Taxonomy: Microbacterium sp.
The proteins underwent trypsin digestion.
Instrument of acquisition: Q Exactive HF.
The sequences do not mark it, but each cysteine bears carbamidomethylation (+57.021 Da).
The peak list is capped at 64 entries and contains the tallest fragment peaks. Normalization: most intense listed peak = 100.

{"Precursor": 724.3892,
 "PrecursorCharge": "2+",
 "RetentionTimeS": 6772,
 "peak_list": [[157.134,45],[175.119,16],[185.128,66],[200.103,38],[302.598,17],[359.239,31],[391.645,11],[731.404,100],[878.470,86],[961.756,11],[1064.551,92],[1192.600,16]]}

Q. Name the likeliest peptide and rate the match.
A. ALAQWFGSLDAIR (prob. 0.99)

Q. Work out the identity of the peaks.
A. 175.119 (y1 +R), 359.239 (y3 +AI), 731.404 (y7), 878.470 (y8 +F), 1064.551 (y9 +W), 1192.600 (y10 +Q), 185.128 (b2 +AL), 157.134 (a2), 200.103 (int AQ)